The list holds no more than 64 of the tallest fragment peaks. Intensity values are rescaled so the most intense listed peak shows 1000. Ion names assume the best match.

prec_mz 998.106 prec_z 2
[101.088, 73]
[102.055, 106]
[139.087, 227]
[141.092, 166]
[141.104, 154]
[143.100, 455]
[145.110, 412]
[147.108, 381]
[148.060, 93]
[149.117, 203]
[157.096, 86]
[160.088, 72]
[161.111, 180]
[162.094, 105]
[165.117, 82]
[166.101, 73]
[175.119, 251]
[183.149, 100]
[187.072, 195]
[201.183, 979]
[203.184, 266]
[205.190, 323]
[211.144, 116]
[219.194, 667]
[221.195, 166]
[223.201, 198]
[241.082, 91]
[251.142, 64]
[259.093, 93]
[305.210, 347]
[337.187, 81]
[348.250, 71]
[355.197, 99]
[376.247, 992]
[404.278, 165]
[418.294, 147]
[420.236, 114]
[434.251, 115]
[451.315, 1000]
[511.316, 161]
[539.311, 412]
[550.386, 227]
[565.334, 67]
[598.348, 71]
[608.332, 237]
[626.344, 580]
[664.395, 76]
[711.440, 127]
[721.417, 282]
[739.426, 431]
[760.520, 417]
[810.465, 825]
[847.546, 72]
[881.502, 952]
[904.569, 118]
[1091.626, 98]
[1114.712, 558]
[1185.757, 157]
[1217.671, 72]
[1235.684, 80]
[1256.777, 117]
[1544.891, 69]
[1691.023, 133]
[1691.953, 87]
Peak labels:
ion	m/z
y1	451.315
y2	550.386
y4	760.520
y5	847.546
y6	904.569
y8	1114.712
y9	1185.757
y10	1256.777
b1	376.247
b2	539.311
b3	626.344
b4	739.426
b5	810.465
b6	881.502
b8	1091.626
b10	1235.684
b13	1544.891
b3-H2O	608.332
b4-H2O	721.417
b10-H2O	1217.671
a1	348.250
a2	511.316
a3	598.348
int PL-CO	183.149
int PL	211.144
int PLGS	355.197
int PLGSPL	565.334
whole tag	305.210
Top candidate: [iTRAQ8plex]-AYSIAAPLGSPLVK[iTRAQ8plex]
Confidence: confident
Elemental formula: C79[13C]14H155N21[15N]2O24; Theoretical neutral mass: 1994.2026 Da; Precursor neutral mass: 1994.197 Da

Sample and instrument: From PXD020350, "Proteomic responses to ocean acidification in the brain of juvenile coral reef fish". The specimen is from Acanthochromis polyacanthus. Recorded for this sample: material: whole brain; time: juvenile, 5 weeks old; extract: protein, tryptic peptides, SCX fractionated; mixed channels: control and elevated CO2 (short-term, long-term, inter-generational) for sensitive and tolerant parental phenotypes. Proteins were cut into peptides with trypsin. The measurements were made on Q Exactive HF.